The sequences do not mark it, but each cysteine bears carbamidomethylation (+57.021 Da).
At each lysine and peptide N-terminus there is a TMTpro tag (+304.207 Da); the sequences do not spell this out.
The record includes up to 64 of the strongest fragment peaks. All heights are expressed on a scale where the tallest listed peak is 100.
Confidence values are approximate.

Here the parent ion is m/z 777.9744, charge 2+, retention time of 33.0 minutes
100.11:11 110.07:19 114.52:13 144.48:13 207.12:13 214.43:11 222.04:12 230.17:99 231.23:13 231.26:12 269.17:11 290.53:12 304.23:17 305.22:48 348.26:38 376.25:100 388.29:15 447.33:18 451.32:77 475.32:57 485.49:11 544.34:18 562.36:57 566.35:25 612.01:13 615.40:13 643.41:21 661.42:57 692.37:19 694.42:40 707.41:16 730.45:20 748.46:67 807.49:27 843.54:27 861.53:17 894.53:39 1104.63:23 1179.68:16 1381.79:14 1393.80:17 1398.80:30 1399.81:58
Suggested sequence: AVSVSIQDK (99%)
PTMs: only the fixed ones
Elemental formula: C56[13C]14H121N13[15N]4O21
Theoretical neutral mass: 1553.9274 Da
Error: +4.4 ppm
Matched intensity: 63%
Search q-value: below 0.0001
Organism: Mus musculus
Order taken from the database: none
Interpreted peaks: intact tag 305.22; a1 348.26; b1 376.25; a2 447.33; y1 451.32; b2 475.32; b3-H2O 544.34; b3 562.36; y2 566.35; b4-H2O 643.41; b4 661.42; y3 694.42; b5-H2O 730.45; b5 748.46; y4 807.49; b6-H2O 843.54; b6 861.53; y5 894.53; b8 1104.63; y8 1179.68

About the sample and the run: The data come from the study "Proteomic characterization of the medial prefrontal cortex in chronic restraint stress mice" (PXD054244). Sample organism: Mus musculus. Sample conditions: material: medial prefrontal cortex. The protein sample was treated with trypsin for digestion. Source instrument: Orbitrap Fusion Lumos.